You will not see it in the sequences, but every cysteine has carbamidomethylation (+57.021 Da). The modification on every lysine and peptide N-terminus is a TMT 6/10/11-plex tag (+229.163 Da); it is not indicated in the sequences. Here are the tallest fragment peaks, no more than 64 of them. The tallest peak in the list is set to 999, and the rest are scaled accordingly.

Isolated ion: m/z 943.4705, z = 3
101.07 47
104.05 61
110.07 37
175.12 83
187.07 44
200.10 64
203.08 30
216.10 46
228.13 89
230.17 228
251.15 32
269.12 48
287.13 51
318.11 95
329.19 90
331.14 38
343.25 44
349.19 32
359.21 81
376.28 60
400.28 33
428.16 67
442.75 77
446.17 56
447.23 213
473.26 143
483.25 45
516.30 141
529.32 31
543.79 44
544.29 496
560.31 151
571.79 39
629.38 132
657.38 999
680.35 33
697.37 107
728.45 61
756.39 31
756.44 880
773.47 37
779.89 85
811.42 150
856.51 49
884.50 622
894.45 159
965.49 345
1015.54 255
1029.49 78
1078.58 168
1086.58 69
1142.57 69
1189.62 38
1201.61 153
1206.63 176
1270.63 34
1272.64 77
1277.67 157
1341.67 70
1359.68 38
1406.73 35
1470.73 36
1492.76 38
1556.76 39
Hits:
* ENALVQMADASQAQLAM[Oxidation]NHLSGQR (99%)
Modified residues: oxidation on M17; Theoretical neutral mass: 2827.3908 Da; Mass error: -0.4 ppm; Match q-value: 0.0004; Measured neutral mass: 2827.390 Da; Order not fixed by the main ion series: A16-M17, S21-Q23
Fragment ions:
101.07 47 imm Q
104.05 61 imm M
110.07 37 imm H
175.12 83 y1
187.07 44 internal-AD
200.10 64 internal-QA
203.08 30 internal-MA
216.10 46 internal-SQ
228.13 89 internal-VQ
230.17 228 tag ion
251.15 32 internal-HL
269.12 48 internal-ASQ-H2O
287.13 51 internal-ASQ
318.11 95 internal-MAD
329.19 90 ?
331.14 38 internal-QMA
343.25 44 ?
349.19 32 y6²⁺
359.21 81 b1
376.28 60 ?
400.28 33 ?
428.16 67 ?
442.75 77 ?
446.17 56 internal-QMAD
447.23 213 y4
473.26 143 b2
483.25 45 ?
516.30 141 a3
529.32 31 ?
543.79 44 ?
544.29 496 b3
560.31 151 y5
571.79 39 y10²⁺
629.38 132 a4
657.38 999 b4
680.35 33 y6-NH3
697.37 107 y6
728.45 61 a5
756.39 31 ?
756.44 880 b5
773.47 37 ?
779.89 85 ?
811.42 150 y7
856.51 49 a6
884.50 622 b6
894.45 159 y8-CH4SO
965.49 345 y9-CH4SO
1015.54 255 b7
1029.49 78 y9
1078.58 168 y10-CH4SO
1086.58 69 b8
1142.57 69 y10
1189.62 38 ?
1201.61 153 b9
1206.63 176 y11-CH4SO
1270.63 34 y11
1272.64 77 b10
1277.67 157 y12-CH4SO
1341.67 70 y12
1359.68 38 b11
1406.73 35 ?
1470.73 36 ?
1492.76 38 y14-CH4SO
1556.76 39 y14

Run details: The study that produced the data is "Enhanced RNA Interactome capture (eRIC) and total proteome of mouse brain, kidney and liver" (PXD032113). The analysed material came from Mus musculus. Organ cryosections UV-crosslinked (254 nm) or not, lysed, poly(A) RNPs captured on LNA2.T beads and RNase-eluted; SP3 digestion, TMT10plex labelling, high-pH fractionation; nano-LC C18 on Orbitrap Fusion Lumos, positive DDA. Sample details: strain: C57BL/6J; genotype: wild type. Cleavage enzyme: trypsin. Measurements were performed with Orbitrap Fusion Lumos as the instrument.